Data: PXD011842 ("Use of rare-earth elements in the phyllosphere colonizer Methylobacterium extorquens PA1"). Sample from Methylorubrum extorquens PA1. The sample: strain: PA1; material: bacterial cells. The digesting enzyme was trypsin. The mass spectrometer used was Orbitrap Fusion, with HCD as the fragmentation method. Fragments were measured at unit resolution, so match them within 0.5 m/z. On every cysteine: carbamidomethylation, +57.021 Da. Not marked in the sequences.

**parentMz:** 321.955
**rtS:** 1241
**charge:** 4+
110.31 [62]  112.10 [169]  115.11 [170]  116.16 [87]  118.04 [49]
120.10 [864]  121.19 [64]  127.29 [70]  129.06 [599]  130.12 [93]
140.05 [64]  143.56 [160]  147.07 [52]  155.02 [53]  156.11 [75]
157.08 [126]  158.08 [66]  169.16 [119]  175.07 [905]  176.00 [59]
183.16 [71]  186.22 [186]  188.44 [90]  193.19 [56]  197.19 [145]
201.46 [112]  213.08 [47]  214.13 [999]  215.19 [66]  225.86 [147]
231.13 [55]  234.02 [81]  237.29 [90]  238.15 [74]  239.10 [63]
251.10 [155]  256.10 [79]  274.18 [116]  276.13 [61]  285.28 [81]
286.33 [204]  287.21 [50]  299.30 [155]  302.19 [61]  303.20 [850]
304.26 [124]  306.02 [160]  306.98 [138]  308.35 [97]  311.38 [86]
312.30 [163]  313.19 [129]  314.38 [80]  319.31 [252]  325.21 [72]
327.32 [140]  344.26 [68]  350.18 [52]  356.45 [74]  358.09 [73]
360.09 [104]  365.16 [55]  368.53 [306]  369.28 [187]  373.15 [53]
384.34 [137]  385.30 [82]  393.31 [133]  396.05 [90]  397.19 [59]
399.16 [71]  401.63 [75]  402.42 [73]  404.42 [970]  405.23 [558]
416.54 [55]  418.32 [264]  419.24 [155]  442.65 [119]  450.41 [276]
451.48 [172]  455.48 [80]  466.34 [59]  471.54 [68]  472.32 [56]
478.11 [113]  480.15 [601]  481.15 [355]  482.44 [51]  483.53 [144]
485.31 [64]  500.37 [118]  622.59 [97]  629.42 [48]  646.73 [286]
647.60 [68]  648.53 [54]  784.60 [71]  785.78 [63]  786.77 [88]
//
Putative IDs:
- RGLGVRPVFKR	firm, 99%
Modified residues: none; Monoisotopic mass: 1283.7939 Da; Intensity explained: 39%; Backbone bonds with an ion: 7 of 10; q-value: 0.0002; Residues whose order the peaks leave open: R1-G2, V5-P7
Annotation: 120.10 = imm. F | 129.06 = a1 | 157.08 = y1-H2O | 175.07 = y1 | 186.22 = a2 | 214.13 = b2 | 299.30 = a3 | 303.20 = y2 | 311.38 = b6-H2O(2+) | 368.53 = b7(2+) | 384.34 = b4 | 418.32 = b8(2+) | 450.41 = y3 | 480.15 = y8(2+)